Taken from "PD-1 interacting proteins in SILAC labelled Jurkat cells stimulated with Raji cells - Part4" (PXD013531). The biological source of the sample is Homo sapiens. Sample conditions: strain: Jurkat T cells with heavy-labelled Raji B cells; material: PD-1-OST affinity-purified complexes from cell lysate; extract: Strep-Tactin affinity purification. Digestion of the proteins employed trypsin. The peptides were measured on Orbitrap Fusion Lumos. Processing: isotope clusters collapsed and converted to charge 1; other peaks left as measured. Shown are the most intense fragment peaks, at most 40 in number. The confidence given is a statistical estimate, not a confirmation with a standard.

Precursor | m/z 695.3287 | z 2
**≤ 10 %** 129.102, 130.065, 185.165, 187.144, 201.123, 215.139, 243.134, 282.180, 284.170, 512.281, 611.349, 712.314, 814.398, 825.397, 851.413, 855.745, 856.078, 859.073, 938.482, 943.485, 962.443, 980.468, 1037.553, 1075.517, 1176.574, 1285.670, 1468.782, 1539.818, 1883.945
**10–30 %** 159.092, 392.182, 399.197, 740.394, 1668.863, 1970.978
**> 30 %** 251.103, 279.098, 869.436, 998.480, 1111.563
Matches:
* DYIEEEVIDEK[+8.0142] (confident)
From protein: Rab3 GTPase-activating protein catalytic subunit (RAB3GAP1, Q15042)
Protein positions: 706-716
Neutral mass: 1388.643 Da
Fragment matches: 998.480 is y8, 1111.563 is y9, 279.098 is b2, 251.103 is a2, 869.436 is y7, 740.394 is y6, 399.197 is y3, 392.182 is b3, 512.281 is y4, 980.468 is y8-H2O, 611.349 is y5, 243.134 is internal-IE, 215.139 is internal-IE-CO, 284.170 is y2